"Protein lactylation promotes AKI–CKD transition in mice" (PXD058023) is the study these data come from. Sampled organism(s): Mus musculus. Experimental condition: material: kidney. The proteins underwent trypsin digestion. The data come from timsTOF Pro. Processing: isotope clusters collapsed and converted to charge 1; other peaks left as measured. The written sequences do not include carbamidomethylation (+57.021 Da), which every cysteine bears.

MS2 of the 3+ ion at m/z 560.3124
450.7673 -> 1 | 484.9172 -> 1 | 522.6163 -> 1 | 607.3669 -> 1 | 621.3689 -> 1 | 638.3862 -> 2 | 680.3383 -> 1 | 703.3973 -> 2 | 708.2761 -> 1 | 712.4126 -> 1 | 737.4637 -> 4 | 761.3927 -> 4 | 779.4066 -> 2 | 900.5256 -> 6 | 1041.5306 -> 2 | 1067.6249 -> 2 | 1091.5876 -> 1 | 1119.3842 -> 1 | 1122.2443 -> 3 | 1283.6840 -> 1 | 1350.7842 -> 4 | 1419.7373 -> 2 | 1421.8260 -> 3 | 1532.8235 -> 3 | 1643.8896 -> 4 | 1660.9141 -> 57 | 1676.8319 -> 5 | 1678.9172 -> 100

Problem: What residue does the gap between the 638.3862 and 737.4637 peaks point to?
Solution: Taking the difference yields 99.0775, in agreement with valine (V), residue mass 99.0684.

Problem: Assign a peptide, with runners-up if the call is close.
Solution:
* EQAHK(+86.04)VYVQHLLK (90%)

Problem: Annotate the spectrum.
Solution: y7(2+) (450.77), y9(2+) (607.37), y5-NH3 (621.37), y5 (638.39), b5 (680.34), y6 (737.46), b6-H2O (761.39), b6 (779.41), y7 (900.53), b8 (1041.53), y10 (1350.78), b11 (1419.74), y11 (1421.83), b12 (1532.82), precursor (1678.92)